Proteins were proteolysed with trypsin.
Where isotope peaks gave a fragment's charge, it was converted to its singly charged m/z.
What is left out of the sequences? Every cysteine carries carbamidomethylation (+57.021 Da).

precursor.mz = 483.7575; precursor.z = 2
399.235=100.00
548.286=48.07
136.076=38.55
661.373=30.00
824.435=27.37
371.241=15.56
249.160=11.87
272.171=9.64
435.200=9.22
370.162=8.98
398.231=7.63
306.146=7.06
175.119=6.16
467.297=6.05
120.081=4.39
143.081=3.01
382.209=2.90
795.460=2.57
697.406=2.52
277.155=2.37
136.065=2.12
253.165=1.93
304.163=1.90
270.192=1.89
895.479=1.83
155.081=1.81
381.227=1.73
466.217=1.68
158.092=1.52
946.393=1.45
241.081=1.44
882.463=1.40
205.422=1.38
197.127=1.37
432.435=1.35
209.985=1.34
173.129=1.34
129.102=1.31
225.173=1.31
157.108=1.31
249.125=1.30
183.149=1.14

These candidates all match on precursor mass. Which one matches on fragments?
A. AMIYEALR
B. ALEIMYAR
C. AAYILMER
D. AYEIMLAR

Result: C, AAYILMER.

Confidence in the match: very high, 99%
Matched peaks: 136.076 -> Y immonium, 143.081 -> b(2), 157.108 -> y(1)-18, 158.092 -> y(1)-17, 175.119 -> y(1), 249.160 -> internal-YI-28, 277.155 -> internal-YI, 304.163 -> y(2), 306.146 -> b(3), 435.200 -> y(3), 548.286 -> y(4), 661.373 -> y(5), 824.435 -> y(6), 895.479 -> y(7)